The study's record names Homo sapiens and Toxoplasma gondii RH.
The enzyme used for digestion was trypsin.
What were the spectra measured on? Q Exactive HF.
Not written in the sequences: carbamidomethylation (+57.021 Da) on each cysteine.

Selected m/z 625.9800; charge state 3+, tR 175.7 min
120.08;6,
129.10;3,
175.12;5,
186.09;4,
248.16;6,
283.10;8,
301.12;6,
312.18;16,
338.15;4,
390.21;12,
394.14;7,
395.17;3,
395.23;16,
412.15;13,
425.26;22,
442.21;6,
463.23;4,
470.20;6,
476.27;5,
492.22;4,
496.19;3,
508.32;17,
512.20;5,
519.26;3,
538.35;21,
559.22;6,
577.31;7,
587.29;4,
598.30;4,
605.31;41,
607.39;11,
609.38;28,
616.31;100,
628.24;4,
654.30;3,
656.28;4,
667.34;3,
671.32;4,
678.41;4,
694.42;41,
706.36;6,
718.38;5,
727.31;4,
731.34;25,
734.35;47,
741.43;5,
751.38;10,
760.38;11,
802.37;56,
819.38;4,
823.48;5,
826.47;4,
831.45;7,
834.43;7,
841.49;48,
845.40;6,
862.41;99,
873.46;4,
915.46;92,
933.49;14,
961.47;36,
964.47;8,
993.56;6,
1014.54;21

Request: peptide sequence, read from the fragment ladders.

The precursor's neutral mass is 1874.918 Da, given m/z 625.9800 and charge 3+.

y series, C-terminal end first, starting from the mass of water plus a proton (19.018):
y? 390.21: +371.19 = a gap that this step does not resolve
y? 519.26: +129.05 = E
y? 616.31: +97.05 = P
y? 731.34: +115.03 = D
y? 802.37: +71.03 = A
y? 915.46: +113.09 = L/I
y? 1014.54: +99.08 = V
Step from the final y ion to the whole peptide (MH+): 861.39 = a gap that this step does not resolve

b series, read from the N-terminus, beginning at a proton (1.007):
b? 338.15: +337.14 = a gap that this step does not resolve
b? 395.17: +57.02 = G
b? 492.22: +97.05 = P
b? 605.31: +113.09 = L/I
b? 734.35: +129.04 = E
b? 862.41: +128.06 = Q
b? 961.47: +99.06 = V

Partial sequence: [337.14]GPLEQVLADPE[371.19]. L = Leu or Ile.

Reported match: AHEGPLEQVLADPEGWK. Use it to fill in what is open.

AHE accounts for the 337.14 gap (calc. 337.139).
GWK accounts for the 371.19 gap (calc. 371.196).
Calculated mass 1874.916 Da; observed 1874.918 Da.

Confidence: very high
Peak labels: y1-H2O 129.10, b3 338.15, y3 390.21, b4 395.17, int(PEGW) 470.20, b5 492.22, y4 519.26, a6 577.31, b6-H2O 587.29, y5-H2O 598.30, b6 605.31, y5 616.31, y6 731.34, b7 734.35, y7 802.37, b8 862.41, y8 915.46, b9 961.47, y9 1014.54